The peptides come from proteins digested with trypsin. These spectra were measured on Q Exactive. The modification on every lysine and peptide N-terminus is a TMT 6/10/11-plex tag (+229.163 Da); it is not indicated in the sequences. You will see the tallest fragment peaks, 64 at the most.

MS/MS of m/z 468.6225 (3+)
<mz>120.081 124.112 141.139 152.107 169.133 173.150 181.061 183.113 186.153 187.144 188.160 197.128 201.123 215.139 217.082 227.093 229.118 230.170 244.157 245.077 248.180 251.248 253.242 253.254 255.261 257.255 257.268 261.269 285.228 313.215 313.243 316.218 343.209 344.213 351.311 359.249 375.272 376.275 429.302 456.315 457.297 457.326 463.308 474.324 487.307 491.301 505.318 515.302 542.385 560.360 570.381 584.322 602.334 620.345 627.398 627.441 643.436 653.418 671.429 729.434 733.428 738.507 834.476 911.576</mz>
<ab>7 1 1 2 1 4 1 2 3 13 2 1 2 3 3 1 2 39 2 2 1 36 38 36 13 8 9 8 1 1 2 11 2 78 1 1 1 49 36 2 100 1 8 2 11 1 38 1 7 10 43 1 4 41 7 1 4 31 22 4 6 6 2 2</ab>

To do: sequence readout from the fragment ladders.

The precursor's neutral mass is 1402.846 Da, given m/z 468.6225 and charge 3+.

y series, read from the C-terminus, starting from water plus a proton (19.018):
y1 376.275: +357.257 = K(+229.16)
y2 505.318: +129.043 = E
y3 620.345: +115.027 = D
y4 733.428: +113.083 = L/I
y5 834.476: +101.048 = T
Last y ion to whole peptide (MH+): 569.38 = an unresolved gap

The b series goes from the N-terminus, and its starting value is a proton (1.007):
b1 344.213: +343.206 = N with the terminal +229.16
b2 457.297: +113.084 = L/I
b3 570.381: +113.084 = L/I
b4 671.429: +101.048 = T

We match the spectrum to NLLTLDEK, calculated mass 1402.844 Da. These steps cannot tell L from I.

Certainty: 99%
Fragment matches: internal LT-CO 187.144 | internal LT-H2O 197.128 | internal LD-CO 201.123 | internal LT 215.139 | internal DE-CO 217.082 | internal LD 229.118 | cleaved tag 230.170 | y2-H2O++ 244.157 | internal DE 245.077 | a1 316.218 | b1 344.213 | y1-NH3 359.249 | y1 376.275 | a2 429.302 | b2 457.297 | y2-H2O 487.307 | y2 505.318 | a3 542.385 | b3 570.381 | y3-H2O 602.334 | y3 620.345 | a4 643.436 | b4-H2O 653.418 | b4 671.429 | y4 733.428 | y5 834.476